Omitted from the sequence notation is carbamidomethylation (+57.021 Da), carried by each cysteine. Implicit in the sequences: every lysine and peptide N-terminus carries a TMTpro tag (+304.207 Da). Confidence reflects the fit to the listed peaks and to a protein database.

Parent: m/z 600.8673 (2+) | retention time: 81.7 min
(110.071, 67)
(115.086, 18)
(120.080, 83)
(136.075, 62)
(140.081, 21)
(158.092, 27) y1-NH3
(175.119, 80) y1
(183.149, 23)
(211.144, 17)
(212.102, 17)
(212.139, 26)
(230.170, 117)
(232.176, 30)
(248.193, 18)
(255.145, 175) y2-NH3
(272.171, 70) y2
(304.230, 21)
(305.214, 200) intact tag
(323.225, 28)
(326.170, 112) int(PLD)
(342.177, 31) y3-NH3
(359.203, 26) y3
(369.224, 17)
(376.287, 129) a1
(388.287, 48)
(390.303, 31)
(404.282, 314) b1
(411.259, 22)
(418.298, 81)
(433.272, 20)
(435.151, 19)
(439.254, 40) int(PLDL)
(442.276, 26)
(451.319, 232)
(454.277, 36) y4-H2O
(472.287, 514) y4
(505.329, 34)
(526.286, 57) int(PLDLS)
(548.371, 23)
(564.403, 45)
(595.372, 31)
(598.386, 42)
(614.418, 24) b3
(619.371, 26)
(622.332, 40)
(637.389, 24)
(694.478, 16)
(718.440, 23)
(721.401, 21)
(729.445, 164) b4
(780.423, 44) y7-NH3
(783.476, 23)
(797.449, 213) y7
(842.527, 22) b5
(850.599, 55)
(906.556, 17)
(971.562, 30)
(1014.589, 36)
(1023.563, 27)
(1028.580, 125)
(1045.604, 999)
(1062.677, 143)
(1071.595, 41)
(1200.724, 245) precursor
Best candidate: VPLDLSPR
Match confidence: 99%
Elemental formula: C48[13C]7H94N12[15N]2O15
Calculated mass: 1199.7199 Da
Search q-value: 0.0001
From protein: E3 ubiquitin-protein ligase AMFR (Amfr, Q9R049)
Location: 537-544
Taxon: Mus musculus
Measured neutral mass: 1199.720 Da
Order not shown by the fragments: P2-L3

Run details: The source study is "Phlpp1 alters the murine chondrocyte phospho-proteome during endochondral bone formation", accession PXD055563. Organism of origin: Mus musculus. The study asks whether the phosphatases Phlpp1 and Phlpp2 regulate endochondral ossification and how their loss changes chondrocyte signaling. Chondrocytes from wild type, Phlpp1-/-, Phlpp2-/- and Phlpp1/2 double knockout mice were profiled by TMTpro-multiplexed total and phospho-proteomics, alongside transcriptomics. Conditions of this sample: material: chondrocytes; extract: total protein (unenriched); fraction: 10. Cleaved with trypsin. Instrument | Orbitrap Fusion Lumos.